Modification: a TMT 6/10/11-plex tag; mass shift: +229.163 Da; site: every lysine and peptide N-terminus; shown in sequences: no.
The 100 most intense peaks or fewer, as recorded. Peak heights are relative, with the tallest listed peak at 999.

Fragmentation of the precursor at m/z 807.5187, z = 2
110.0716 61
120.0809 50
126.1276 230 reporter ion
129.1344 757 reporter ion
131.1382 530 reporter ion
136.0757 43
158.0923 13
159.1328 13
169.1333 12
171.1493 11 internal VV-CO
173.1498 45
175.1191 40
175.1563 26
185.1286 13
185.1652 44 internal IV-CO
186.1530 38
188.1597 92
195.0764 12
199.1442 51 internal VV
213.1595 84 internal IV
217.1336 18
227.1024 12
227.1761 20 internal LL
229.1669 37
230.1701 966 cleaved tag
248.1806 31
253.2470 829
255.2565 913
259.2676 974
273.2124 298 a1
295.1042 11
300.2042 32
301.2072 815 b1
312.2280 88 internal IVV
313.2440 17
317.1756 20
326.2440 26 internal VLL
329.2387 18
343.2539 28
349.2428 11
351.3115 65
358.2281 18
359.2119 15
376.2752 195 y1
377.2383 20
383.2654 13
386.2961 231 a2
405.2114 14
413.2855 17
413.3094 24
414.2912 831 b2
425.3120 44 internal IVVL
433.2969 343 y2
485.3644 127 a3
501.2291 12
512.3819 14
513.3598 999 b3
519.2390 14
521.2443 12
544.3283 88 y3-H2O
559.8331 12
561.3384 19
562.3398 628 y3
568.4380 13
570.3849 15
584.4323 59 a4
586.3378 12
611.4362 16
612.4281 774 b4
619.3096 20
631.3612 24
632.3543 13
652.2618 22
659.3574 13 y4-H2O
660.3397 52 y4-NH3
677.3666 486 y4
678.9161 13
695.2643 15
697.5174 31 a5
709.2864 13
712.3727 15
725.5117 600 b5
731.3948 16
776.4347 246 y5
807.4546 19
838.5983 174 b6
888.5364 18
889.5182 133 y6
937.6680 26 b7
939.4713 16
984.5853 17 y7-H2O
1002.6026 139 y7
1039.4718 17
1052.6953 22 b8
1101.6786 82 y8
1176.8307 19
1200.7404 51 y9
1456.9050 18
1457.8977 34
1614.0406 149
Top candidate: AIVVLLVN(+0.98)EGK
Estimated confidence: 0.99
Modifications: deamidation on N8; Chemical formula: C69[13C]8H134N14[15N]2O20; Theoretical neutral mass: 1613.0169 Da; Cleavages seen: 10 of 10; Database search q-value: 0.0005; Measured neutral mass: 1613.023 Da

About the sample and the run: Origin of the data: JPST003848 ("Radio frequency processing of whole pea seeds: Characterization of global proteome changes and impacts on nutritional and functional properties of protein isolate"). organism=Lathyrus oleraceus subsp. oleraceus. Experimental condition: material: seed protein isolate. Proteins were cut into peptides with trypsin. The experiment used Q Exactive as its mass spectrometer.